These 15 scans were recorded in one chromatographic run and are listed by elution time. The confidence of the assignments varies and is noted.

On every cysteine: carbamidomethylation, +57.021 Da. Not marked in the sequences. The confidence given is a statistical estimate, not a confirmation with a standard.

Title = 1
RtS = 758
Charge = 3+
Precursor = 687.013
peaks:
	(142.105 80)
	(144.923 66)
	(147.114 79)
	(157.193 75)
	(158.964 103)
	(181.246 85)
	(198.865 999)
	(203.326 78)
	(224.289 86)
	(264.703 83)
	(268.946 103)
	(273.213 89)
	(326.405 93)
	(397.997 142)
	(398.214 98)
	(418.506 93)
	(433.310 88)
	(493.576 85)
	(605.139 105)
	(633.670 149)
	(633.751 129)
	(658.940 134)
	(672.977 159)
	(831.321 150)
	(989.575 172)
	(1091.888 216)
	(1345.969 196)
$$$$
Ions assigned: none
Rank 1: unknown
Precursor neutral mass: 2058.017 Da

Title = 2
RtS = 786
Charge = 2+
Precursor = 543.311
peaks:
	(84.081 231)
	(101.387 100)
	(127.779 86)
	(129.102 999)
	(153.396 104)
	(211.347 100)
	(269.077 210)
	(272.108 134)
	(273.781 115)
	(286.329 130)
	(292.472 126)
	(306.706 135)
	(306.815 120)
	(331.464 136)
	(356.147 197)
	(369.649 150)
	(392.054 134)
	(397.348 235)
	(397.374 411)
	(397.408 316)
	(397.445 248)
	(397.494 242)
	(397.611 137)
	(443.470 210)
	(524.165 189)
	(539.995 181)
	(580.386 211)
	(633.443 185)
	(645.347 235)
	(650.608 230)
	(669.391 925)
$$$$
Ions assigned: y5 (645.347); K-NH3 immonium (84.081)
Rank 1: KIQAEMLPR (0.60)
Precursor neutral mass: 1084.607 Da

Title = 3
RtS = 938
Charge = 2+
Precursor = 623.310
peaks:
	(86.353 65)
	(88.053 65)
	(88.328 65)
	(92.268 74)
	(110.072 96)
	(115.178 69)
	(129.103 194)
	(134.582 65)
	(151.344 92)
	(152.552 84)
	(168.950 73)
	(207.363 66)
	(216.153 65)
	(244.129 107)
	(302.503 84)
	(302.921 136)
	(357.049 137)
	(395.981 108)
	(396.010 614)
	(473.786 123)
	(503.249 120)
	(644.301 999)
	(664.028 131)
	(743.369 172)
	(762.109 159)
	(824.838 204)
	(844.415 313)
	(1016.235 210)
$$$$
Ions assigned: y5 (644.301); y6 (743.369); y7 (844.415); b5 (503.249)
Rank 1: SADKTVPQERD (0.70)
Precursor neutral mass: 1244.605 Da

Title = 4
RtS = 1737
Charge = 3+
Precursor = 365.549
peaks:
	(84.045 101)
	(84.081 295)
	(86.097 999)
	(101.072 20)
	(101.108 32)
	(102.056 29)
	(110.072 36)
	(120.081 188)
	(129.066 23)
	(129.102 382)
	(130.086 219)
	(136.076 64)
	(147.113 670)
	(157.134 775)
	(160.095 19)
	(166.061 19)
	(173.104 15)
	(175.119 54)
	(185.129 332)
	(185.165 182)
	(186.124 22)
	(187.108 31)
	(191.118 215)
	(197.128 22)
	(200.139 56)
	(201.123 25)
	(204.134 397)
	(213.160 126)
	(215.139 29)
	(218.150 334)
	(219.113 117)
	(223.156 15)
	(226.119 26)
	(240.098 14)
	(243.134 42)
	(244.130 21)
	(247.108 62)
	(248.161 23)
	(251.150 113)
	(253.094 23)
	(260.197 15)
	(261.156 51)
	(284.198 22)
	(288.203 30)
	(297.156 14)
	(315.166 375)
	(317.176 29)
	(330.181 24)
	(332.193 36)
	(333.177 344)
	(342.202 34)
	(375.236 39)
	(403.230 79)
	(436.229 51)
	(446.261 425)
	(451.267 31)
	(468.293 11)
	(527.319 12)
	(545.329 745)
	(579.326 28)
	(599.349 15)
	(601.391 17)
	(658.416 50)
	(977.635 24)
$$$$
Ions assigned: y1 (147.113); y2 (261.156); y3 (332.193); y4 (403.230); b2 (251.150); b4 (451.267); b5 (579.326); y1-H2O (129.102); y1-NH3 (130.086); y2-NH3 (244.130); y3-NH3 (315.166); a2 (223.156); Q-NH3 immonium (84.045); K-NH3 immonium (84.081); L/I immonium (86.097); Q immonium (101.072); K immonium (101.108); H immonium (110.072)
Rank 1: LHLSQIAANK (0.95)
Modifications: none; Theoretical neutral mass: 1093.6244 Da; From protein: Methyltransferase domain-containing protein (FUT82_05555, A0A0B7GXA0); Precursor neutral mass: 1093.625 Da
Probably mixed in: ALVIEGK (2+), giving b2 (185.129); y2 (204.134); b3 (284.198); y3 (333.177); y4 (446.261); y5 (545.329); y6 (658.416)

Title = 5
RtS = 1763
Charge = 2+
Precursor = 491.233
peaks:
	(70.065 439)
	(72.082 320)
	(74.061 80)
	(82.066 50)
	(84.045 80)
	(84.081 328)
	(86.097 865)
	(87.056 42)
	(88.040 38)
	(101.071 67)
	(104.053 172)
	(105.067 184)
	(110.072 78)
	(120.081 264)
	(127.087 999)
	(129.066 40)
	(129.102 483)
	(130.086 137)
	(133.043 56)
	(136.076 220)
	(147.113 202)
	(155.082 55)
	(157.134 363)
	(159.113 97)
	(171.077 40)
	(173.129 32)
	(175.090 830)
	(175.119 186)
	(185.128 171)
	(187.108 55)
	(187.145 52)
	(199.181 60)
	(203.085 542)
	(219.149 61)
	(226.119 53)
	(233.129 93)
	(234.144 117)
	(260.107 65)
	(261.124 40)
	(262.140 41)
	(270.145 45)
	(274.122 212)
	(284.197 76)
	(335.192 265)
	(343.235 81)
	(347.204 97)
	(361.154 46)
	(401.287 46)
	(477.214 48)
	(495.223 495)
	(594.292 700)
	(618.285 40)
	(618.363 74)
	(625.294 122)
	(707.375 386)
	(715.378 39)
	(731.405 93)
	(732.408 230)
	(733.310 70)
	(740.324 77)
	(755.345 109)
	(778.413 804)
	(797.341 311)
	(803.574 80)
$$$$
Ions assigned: y1 (175.119); y3 (347.204); y5 (625.294); y6 (740.324); y7 (797.341); b2 (185.128); a2 (157.134); T immonium (74.061); L/I immonium (86.097); D immonium (88.040); Y immonium (136.076)
Rank 1: ALGDYDTAR (0.70)
Precursor neutral mass: 980.451 Da
Probably mixed in: AMAIVCTSK (2+), giving y1 (147.113); b2 (203.085); y2 (234.144); b3 (274.122); y3 (335.192); y4 (495.223); y5 (594.292); y6 (707.375); y7 (778.413)

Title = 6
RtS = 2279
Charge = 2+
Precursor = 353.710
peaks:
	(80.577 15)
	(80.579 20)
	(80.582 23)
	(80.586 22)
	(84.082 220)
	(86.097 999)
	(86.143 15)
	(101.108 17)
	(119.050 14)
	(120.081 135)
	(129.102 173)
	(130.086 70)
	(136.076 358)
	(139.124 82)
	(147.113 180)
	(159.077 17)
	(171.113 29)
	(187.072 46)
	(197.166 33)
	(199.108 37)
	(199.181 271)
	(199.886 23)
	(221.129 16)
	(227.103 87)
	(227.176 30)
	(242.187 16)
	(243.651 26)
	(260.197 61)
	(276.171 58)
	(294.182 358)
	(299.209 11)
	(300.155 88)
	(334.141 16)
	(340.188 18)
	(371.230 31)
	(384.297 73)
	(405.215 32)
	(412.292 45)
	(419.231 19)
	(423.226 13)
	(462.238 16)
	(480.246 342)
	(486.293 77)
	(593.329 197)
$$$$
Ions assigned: none
Rank 1: unidentified
Precursor neutral mass: 705.405 Da

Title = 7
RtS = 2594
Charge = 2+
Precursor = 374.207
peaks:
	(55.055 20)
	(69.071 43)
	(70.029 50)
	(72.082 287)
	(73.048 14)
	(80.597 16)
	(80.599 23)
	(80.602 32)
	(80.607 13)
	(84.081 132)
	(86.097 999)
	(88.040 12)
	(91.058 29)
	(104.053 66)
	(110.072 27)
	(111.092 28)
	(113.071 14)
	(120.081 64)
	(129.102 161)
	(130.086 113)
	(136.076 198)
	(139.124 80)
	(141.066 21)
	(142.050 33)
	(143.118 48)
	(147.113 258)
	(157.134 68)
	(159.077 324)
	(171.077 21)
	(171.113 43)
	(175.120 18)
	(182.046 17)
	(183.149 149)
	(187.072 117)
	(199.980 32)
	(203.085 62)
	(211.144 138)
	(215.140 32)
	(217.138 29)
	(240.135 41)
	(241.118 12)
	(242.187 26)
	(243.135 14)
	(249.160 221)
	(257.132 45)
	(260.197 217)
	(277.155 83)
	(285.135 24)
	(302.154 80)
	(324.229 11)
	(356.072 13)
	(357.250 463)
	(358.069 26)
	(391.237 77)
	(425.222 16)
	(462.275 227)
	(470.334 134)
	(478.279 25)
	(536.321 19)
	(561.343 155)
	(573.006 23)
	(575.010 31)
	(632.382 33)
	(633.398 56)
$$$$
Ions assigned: y1 (147.113); y2 (260.197); y3 (391.237); y5 (561.343); y6 (632.382); b2 (187.072); y1-H2O (129.102); y1-NH3 (130.086); y2-H2O (242.187); a1 (88.040); a2 (159.077); AV-CO internal (143.118); AV internal (171.113); AVM internal (302.154); V immonium (72.082); K-NH3 immonium (84.081); L/I immonium (86.097); M immonium (104.053)
Rank 1: DAAVMLK (0.75)
Precursor neutral mass: 746.399 Da

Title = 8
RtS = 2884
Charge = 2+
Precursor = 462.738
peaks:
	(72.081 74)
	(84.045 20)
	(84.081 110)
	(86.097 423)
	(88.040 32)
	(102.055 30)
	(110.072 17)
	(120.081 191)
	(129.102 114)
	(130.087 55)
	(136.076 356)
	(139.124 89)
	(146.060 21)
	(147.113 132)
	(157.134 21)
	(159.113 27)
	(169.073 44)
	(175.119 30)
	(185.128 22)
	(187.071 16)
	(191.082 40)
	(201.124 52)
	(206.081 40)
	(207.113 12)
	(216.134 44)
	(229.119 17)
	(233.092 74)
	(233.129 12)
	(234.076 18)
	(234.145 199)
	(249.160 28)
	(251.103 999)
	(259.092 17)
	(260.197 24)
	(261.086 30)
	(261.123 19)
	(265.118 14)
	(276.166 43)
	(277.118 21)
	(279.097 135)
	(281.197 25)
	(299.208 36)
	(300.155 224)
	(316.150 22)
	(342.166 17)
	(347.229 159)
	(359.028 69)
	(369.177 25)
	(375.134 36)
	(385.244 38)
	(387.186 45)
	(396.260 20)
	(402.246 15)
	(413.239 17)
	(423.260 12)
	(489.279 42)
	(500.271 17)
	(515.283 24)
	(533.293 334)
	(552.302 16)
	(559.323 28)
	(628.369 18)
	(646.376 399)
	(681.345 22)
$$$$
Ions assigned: y1 (147.113); y2 (234.145); y3 (347.229); y5 (533.293); y6 (646.376); b2 (279.097); y1-H2O (129.102); y1-NH3 (130.087); y2-H2O (216.134); y5-H2O (515.283); y6-H2O (628.369); b2-H2O (261.086); a1 (88.040); a2 (251.103); LA-CO internal (157.134); LA internal (185.128); AD internal (187.071); LS internal (201.124); DL internal (229.119); LAD internal (300.155); DLS internal (316.150); ADLS internal (387.186); LADL internal (413.239); K-NH3 immonium (84.081); L/I immonium (86.097); Y immonium (136.076)
Rank 1: DYLADLSK (0.85)
Modifications: none; Theoretical neutral mass: 923.4600 Da; From protein: Uronate isomerase (uxaC, A0A0B7H3E9); Precursor neutral mass: 923.461 Da

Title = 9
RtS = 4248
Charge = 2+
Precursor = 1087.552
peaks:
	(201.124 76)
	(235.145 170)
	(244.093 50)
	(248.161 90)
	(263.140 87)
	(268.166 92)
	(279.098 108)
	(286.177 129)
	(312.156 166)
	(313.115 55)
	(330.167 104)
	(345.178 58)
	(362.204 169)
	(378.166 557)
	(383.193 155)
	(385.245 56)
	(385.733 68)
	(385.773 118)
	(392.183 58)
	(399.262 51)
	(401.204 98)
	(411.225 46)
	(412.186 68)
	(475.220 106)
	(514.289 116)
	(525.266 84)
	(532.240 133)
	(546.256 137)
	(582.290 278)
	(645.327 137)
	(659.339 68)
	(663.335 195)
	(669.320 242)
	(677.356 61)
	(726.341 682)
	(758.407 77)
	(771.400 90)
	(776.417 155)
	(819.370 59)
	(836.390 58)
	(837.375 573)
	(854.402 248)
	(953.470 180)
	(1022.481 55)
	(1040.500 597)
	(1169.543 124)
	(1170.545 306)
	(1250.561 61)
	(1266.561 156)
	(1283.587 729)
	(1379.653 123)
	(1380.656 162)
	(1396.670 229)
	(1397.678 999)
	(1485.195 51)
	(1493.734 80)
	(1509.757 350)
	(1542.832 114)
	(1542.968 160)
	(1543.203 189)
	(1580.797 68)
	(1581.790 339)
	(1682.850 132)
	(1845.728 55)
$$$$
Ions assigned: none
Rank 1: none found
Precursor neutral mass: 2173.089 Da

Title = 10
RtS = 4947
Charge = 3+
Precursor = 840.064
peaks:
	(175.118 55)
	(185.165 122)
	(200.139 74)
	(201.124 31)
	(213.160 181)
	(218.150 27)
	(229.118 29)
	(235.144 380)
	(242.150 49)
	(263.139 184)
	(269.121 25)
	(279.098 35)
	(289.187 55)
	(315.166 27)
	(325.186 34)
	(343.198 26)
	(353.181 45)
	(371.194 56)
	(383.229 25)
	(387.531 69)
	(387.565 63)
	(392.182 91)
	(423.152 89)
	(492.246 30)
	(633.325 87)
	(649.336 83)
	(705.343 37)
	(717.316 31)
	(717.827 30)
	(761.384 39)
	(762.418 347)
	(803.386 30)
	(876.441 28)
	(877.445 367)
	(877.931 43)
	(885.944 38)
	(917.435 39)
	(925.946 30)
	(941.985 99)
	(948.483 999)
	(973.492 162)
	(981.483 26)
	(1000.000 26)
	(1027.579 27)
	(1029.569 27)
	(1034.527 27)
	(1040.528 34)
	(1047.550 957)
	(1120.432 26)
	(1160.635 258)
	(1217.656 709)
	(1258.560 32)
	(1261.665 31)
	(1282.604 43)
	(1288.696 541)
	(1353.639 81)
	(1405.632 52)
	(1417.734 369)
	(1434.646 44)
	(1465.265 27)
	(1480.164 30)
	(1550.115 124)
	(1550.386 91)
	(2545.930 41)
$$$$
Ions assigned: none
Rank 1: no reliable match
Precursor neutral mass: 2517.170 Da
Some peaks fit a peptide that may have been co-isolated: YVEAGLVADLTELMR (2+), giving y1 (175.118); b2 (263.139); b3 (392.182); b6 (633.325); y5 (649.336); y6 (762.418); y7 (877.445); y8 (948.483); y9 (1047.550); y10 (1160.635); y11 (1217.656); y12 (1288.696); y13 (1417.734)

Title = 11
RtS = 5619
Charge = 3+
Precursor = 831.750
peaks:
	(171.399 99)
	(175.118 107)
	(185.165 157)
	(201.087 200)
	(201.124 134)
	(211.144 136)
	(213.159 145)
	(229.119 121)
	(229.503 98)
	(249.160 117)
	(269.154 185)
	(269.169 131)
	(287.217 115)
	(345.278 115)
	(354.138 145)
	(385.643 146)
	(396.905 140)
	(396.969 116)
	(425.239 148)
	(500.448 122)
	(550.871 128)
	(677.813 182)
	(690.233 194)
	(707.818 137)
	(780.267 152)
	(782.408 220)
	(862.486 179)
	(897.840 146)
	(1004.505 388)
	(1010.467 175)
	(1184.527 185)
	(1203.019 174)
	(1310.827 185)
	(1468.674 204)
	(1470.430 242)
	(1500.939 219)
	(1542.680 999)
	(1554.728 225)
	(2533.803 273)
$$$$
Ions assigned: none
Rank 1: no peptide assigned
Precursor neutral mass: 2492.228 Da

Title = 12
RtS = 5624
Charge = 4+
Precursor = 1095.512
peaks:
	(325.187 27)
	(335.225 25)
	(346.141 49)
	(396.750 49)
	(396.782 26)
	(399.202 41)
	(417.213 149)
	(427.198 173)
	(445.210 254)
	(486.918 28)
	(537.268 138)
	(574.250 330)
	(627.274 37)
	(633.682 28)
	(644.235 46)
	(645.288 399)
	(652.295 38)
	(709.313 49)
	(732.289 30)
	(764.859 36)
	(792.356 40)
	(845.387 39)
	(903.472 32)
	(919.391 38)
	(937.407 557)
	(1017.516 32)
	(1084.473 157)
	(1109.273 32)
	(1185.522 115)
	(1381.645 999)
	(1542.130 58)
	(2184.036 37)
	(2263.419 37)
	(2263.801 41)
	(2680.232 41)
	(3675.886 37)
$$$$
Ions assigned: none
Rank 1: unknown
Precursor neutral mass: 4378.019 Da

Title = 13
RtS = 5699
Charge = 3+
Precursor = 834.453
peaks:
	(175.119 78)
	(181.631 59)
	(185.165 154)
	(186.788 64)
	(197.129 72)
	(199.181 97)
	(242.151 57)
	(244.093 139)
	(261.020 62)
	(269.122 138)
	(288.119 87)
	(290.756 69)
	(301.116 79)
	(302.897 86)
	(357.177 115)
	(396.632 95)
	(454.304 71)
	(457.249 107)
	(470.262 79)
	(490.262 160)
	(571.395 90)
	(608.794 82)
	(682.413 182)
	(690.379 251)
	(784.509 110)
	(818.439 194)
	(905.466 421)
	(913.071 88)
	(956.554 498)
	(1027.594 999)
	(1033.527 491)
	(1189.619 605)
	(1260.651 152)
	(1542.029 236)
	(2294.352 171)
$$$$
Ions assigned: none
Rank 1: none found
Precursor neutral mass: 2500.337 Da

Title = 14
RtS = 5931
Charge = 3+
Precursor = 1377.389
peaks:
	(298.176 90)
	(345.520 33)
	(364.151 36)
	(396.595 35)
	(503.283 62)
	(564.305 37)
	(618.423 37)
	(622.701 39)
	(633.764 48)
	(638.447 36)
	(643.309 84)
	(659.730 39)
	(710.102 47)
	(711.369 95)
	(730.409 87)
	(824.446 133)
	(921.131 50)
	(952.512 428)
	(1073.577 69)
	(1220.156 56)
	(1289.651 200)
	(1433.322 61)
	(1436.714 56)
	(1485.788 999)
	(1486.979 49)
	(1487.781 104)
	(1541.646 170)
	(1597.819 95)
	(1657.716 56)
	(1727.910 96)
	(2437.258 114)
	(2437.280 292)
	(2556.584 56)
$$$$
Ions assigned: y4 (503.283); y6 (730.409); y9 (1073.577); y11 (1289.651); y13 (1485.788); y22 (2437.280); b3 (364.151); b6-H2O (643.309); PTV internal (298.176)
Rank 1: DFTPTVIYSILENSLPGLKDEALQPVSETLENIDQIK (0.60)
Precursor neutral mass: 4129.145 Da

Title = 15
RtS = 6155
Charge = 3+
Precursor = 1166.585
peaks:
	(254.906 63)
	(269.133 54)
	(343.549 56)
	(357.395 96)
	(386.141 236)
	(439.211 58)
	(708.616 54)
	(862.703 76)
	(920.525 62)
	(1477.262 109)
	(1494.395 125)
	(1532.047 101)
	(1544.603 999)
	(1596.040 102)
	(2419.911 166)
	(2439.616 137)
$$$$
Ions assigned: none
Rank 1: unknown
Precursor neutral mass: 3496.733 Da

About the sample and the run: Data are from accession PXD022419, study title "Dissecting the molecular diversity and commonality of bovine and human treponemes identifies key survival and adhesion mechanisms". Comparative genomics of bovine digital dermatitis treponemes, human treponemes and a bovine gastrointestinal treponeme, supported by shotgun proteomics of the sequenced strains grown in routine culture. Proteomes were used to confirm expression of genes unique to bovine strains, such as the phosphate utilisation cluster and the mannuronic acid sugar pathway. Sample conditions: organism: Treponema phagedenis; material: cell pellet. Digestion of the proteins employed trypsin. The instrument in this experiment was Q Exactive.